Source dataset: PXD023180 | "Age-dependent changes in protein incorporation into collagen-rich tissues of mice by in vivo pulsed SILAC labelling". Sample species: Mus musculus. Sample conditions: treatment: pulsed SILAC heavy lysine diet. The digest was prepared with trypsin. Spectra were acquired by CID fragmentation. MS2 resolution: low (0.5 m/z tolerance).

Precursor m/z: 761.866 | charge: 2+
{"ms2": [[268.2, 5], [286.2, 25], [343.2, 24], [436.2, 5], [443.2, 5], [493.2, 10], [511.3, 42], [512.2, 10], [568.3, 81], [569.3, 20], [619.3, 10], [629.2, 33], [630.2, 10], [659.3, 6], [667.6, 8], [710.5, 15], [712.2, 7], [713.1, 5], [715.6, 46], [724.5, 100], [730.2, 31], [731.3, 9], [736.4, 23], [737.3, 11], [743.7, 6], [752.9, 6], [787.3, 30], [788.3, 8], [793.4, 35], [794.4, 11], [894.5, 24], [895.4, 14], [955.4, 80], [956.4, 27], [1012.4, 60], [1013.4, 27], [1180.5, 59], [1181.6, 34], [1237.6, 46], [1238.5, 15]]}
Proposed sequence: NGDRGETGPAGPAGPIG (confidence 0.99)
Chemical formula: C62H99N21O24
Intensity explained: 91%
Cleavages seen: 9 of 16
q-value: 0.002
Protein match: Collagen alpha-1(I) chain (Col1a1, P11087)
Position in protein: 1052-1068
Protein's organism: Mus musculus
Observed mass: 1521.717 Da
Termini: one end was not made by the enzyme
Residues whose order the peaks leave open: N1-R4, G5-E6, P9-A10, P12-A13, P15-I16
Annotation: 268.2 (y3-H2O) | 286.2 (y3) | 343.2 (y4) | 443.2 (b4) | 493.2 (y6-H2O) | 511.3 (y6) | 512.2 (y6 iso1) | 568.3 (y7) | 569.3 (y7 iso1) | 619.3 (b14(2+) or y14(2+)) | 629.2 (b6) | 630.2 (b6 iso1) | 712.2 (b7-H2O) | 724.5 (b16(2+)) | 730.2 (b7) | 731.3 (b7 iso1) | 736.4 (y9) | 737.3 (y9 iso1) | 752.9 (parent-H2O(2+)) | 787.3 (b8) | 788.3 (b8 iso1) | 793.4 (y10) | 794.4 (y10 iso1) | 894.5 (y11) | 895.4 (y11 iso1) | 955.4 (b10) | 956.4 (b10 iso1) | 1012.4 (b11) | 1013.4 (b11 iso1) | 1180.5 (b13) | 1181.6 (b13 iso1) | 1237.6 (b14) | 1238.5 (b14 iso1)